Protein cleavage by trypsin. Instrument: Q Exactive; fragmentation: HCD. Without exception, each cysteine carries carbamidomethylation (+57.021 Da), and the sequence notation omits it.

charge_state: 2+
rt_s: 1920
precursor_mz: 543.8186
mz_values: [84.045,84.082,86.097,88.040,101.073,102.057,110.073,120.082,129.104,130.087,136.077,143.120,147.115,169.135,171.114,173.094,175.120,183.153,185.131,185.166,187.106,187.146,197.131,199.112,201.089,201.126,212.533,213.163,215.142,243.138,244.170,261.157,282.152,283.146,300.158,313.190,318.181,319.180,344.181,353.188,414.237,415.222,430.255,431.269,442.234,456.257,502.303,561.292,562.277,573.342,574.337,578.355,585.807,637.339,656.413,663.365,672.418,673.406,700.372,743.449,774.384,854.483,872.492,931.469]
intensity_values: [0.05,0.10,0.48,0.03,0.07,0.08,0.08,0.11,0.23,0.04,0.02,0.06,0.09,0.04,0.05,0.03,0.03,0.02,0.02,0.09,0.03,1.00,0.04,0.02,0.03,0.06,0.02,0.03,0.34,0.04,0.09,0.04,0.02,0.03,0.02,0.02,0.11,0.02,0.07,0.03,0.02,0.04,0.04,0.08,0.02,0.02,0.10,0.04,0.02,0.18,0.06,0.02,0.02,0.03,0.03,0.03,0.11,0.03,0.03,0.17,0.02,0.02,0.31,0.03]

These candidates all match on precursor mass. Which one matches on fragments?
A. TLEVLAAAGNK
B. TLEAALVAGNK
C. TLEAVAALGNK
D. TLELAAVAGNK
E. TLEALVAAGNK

Chosen: C (TLEAVAALGNK). Matched b and y ions: 7 for A, 8 for B, 11 for C, 7 for D and 8 for E.

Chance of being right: 99%
Marked peaks: y1 = 147.115 | y2 = 261.157 | y3 = 318.181 | y4 = 431.269 | y5 = 502.303 | y6 = 573.342 | y7 = 672.418 | y8 = 743.449 | y9 = 872.492 | b2 = 215.142 | b3 = 344.181 | b4 = 415.222 | y1-H2O = 129.104 | y1-NH3 = 130.087 | y4-NH3 = 414.237 | y5-NH3++ = 243.138 | y9-H2O = 854.483 | b2-H2O = 197.131 | a2 = 187.146 | int. AV-CO = 143.120 | int. AV = 171.114 | int. EA-CO = 173.094 | int. AL = 185.131 | int. EA = 201.089 | int. EAV = 300.158 | int. AVAA = 313.190 | imm E-H2O = 84.045 | imm K-NH3 = 84.082 | imm L/I = 86.097 | imm E = 102.057